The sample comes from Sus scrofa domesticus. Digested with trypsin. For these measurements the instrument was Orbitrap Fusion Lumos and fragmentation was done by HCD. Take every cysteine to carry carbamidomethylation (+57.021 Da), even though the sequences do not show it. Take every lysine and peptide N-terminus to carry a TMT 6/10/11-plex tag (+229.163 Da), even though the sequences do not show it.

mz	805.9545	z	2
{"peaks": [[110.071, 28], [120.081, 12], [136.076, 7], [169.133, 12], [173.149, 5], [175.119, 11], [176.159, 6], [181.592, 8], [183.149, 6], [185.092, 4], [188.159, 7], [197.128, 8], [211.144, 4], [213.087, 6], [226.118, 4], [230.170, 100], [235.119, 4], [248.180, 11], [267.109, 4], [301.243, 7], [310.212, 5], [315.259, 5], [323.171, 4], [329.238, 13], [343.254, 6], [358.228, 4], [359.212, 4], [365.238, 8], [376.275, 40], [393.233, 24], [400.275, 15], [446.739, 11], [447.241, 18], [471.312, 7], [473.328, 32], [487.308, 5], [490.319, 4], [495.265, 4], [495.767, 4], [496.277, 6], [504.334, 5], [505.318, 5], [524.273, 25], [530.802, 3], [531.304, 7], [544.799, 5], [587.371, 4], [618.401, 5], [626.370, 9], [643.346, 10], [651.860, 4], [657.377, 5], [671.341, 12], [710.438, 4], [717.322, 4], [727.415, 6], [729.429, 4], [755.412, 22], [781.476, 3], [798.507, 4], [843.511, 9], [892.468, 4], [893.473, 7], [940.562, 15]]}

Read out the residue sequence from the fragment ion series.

The neutral mass is 1609.894 Da for the 2+ precursor at m/z 805.9545.

y ladder (C-terminus first), start = water + proton (19.018):
y1 376.275: +357.257 = K(+229.16)
y2 505.318: +129.043 = E
y3 618.401: +113.083 = L/I
y5 843.511: +225.110 = a gap that could be P + Q
y6 940.562: +97.051 = P
Between the last y ion and the whole peptide (MH+): 670.34 = unidentified residues

b series, N-terminal residue first, counted from a proton (1.007):
b1 393.233: +392.226 = Y with the terminal +229.16
b2 524.273: +131.040 = M
b3 671.341: +147.068 = F

What the steps support is YMFP{225.110}LEK; they leave the rest open. Each L may be isoleucine.

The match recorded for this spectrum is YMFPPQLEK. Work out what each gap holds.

The gap of 225.110 is PQ, calculated 225.111.
Whole peptide: calculated 1609.894 Da, measured 1609.894.

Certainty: 0.99
Peak identities: 230.170 is tag ion | 376.275 is y1 | 524.273 is b2 | 393.233 is b1 | 940.562 is y6 | 120.081 is imm F | 671.341 is b3 | 643.346 is a3 | 843.511 is y5 | 365.238 is a1 | 136.076 is imm Y | 496.277 is a2 | 487.308 is y2-H2O | 618.401 is y3 | 505.318 is y2 | 729.429 is y4-NH3 | 323.171 is int(PPQ)